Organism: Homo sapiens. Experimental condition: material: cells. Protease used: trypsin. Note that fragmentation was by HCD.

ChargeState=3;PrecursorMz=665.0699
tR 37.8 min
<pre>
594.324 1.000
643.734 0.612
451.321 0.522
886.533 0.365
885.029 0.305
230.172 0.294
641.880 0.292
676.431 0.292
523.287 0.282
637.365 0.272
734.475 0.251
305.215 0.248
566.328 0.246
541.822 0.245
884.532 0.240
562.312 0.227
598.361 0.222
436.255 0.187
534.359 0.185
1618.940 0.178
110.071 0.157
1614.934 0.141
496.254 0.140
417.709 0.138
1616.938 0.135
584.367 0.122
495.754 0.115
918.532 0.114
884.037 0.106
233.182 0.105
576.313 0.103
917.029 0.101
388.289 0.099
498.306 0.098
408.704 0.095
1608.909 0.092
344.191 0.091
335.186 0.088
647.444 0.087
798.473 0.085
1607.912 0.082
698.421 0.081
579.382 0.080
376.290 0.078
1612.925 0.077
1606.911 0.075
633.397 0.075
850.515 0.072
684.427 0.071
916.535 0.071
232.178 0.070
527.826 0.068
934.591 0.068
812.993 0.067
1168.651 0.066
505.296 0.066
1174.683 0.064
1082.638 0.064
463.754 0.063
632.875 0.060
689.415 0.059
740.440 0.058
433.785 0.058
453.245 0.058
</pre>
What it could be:
* (tmtpro)-K(tmtpro)EESISLM(ox)K(tmtpro): probable, 90%
Mods: a TMTpro tag on the N-terminus, a TMTpro tag on K1, oxidation on M8 and a TMTpro tag on K9
Elemental formula: C69[13C]21H156N14[15N]6O26S
Monoisotopic mass: 1992.1747 Da
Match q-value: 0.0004
Organism: Homo sapiens
Observed mass: 1992.188 Da
Residues the ladder does not order: K1-E2
Labelled peaks: whole tag (305.215) | b2++ (433.785) | y1 (451.321) | b3++ (498.306) | y2-CH4SO (534.359) | b4++ (541.822) | y2 (598.361) | b6-H2O++ (632.875) | b6++ (641.880) | parent-CH4SO+++ (643.734) | y3-CH4SO (647.444) | b7-H2O++ (689.415) | b7++ (698.421) | y4-CH4SO (734.475) | y4 (798.473) | y6-CH4SO (934.591) | b4 (1082.638)